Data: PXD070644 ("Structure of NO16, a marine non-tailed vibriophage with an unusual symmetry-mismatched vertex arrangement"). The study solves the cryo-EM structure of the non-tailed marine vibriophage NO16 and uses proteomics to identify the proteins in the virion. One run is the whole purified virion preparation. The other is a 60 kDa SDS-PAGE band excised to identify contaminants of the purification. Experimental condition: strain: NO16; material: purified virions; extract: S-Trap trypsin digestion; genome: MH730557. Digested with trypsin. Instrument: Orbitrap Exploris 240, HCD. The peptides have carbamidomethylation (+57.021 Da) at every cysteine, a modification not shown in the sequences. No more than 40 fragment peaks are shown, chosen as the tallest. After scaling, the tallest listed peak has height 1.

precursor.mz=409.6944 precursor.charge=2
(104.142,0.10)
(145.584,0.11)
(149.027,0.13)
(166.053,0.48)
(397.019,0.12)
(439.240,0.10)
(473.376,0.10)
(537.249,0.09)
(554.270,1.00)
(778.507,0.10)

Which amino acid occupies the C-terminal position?
Methionine, symbol M.

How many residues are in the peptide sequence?
Length: 7 residues.

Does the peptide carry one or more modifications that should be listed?
Yes. Modification list: oxidation on M7.

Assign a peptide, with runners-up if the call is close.
RGPQDVM[Oxidation]
Conf.: 0.99

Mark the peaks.
y(1) (166.053), b(4) (439.240), b(5) (554.270), b(5)-NH3 (537.249)